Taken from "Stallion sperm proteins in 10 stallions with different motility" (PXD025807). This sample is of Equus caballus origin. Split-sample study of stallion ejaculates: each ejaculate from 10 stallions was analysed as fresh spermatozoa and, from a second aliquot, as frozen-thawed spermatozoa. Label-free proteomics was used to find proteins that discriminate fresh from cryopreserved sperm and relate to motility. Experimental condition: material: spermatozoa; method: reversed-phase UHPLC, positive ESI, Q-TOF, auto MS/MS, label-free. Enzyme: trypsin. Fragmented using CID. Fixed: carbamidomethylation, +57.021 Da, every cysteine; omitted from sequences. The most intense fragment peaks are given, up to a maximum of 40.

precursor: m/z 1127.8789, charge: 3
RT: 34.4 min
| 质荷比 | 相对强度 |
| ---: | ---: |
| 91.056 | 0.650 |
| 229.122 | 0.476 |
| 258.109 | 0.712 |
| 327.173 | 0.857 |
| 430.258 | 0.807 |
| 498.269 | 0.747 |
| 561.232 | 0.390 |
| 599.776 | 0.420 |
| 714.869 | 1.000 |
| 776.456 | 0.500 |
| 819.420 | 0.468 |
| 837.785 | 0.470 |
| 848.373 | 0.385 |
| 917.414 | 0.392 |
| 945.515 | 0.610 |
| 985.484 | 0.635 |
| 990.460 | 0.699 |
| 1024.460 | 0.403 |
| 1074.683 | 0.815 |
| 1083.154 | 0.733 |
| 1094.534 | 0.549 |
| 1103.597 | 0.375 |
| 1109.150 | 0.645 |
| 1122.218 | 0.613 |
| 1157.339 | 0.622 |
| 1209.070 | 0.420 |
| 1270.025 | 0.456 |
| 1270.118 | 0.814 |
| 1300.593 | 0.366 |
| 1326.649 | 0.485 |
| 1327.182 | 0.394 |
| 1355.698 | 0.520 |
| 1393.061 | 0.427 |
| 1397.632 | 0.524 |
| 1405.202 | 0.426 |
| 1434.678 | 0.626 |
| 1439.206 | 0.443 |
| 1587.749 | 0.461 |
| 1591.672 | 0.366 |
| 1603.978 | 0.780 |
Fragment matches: 990.460 y19++, 1094.534 y21-H2O++, 1122.218 precursor-NH3+++, 1405.202 y27++
Top candidate: LADLCTGLQGFLIFHSFGGGTGSGFASLLMER plus a sodium ion in place of a proton (+21.982 Da), site not determined (25%)
Precursor neutral mass: 3380.615 Da